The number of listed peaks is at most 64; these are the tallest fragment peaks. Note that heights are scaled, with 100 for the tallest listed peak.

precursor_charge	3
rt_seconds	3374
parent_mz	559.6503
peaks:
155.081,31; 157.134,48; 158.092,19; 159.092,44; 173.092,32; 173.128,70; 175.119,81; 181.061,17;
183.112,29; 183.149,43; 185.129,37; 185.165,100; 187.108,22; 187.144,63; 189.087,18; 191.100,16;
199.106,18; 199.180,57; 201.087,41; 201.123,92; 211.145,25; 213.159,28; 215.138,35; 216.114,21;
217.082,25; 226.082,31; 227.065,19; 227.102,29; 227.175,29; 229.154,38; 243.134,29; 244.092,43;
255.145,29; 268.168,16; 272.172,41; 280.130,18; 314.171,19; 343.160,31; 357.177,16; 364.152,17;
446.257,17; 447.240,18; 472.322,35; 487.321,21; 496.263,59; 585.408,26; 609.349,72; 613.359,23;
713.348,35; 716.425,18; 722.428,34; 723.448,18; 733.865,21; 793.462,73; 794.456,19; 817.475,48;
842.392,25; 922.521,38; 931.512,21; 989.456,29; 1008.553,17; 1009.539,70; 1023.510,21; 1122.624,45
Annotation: 175.119 [y1], 272.172 [y2], 496.263 [y4], 609.349 [y5], 722.428 [y6], 793.462 [y7], 922.521 [y8], 1009.539 [y9], 1122.624 [y10], 213.159 [b2], 158.092 [y1-NH3], 255.145 [y2-NH3], 185.165 [a2], 314.171 [internal-EAI], 343.160 [internal-QDV], 357.177 [internal-IQD]
Candidates, best first:
1. VIQDVLSEAILSHPR (99%)
Molecular formula: C74H125N21O23; Explained intensity: 34%; Cleavages seen: 10 of 14; Order taken from the database: V1-I2, Q3-V5, S12-H13

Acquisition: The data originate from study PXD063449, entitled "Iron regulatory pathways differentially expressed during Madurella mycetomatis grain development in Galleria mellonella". Origin (species): Madurella mycetomatis. Sample details: strain: MM55; material: mycelia; treatment: iron limitation; time: 7 days; medium: iron-deplete yeast nitrogen base with glucose and glutamine, pH 6.5; extract: SDS lysate, FASP tryptic digest. Protein digestion was performed with trypsin. Run on Q Exactive, fragmented with HCD.